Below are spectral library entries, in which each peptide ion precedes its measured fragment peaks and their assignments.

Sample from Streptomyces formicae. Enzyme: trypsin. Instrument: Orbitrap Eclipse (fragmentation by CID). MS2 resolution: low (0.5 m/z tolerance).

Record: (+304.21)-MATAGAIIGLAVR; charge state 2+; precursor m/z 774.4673
mz[436.19]=44.4 [b1+],
mz[444.06]=16.4,
mz[507.41]=15.8 [b2+],
mz[515.30]=18.9 [y5+],
mz[545.76]=12.9,
mz[596.40]=21.1,
mz[608.29]=19.3 [b3+],
mz[627.20]=10.3,
mz[628.43]=14.2 [y6+],
mz[653.40]=27.4,
mz[657.23]=11.3,
mz[661.42]=18.2 [b4-H2O+],
mz[679.34]=14.5 [b4+],
mz[682.30]=24.8,
mz[682.73]=21.1,
mz[700.77]=15.6,
mz[713.71]=14.1,
mz[714.30]=10.5,
mz[717.27]=12.6,
mz[717.78]=33.3,
mz[718.33]=17.0 [b5-H2O+],
mz[719.27]=17.8,
mz[721.83]=10.9,
mz[725.43]=14.0,
mz[736.45]=15.7 [b5+],
mz[739.18]=29.3,
mz[739.64]=50.2,
mz[746.32]=10.5,
mz[747.96]=11.5,
mz[753.41]=18.8,
mz[756.27]=39.8,
mz[756.94]=15.6,
mz[760.70]=11.2,
mz[762.56]=32.0,
mz[765.50]=49.7 [prec-H2O++],
mz[807.50]=32.1 [b6+],
mz[830.37]=10.6,
mz[856.47]=11.1,
mz[856.98]=13.3,
mz[869.64]=31.3 [y9+],
mz[892.00]=10.9,
mz[917.35]=16.4,
mz[920.58]=34.4 [b7+],
mz[940.58]=33.4 [y10+],
mz[953.06]=10.3,
mz[1033.53]=18.9 [b8+],
mz[1041.57]=38.5 [y11+],
mz[1042.03]=12.1,
mz[1112.65]=78.9 [y12+],
mz[1113.59]=14.9 [y12+ isotope],
mz[1142.08]=11.6,
mz[1203.65]=11.2 [b10+],
mz[1243.62]=13.1,
mz[1274.69]=14.4 [b11+],
mz[1318.70]=26.1,
mz[1373.81]=16.0 [b12+],
mz[1386.86]=10.3,
mz[1387.76]=67.1,
mz[1388.75]=31.2,
mz[1389.80]=36.2,
mz[1390.79]=85.3,
mz[1391.79]=74.2,
mz[1392.79]=100.0,
mz[1393.82]=71.5
Certainty: confident, 99%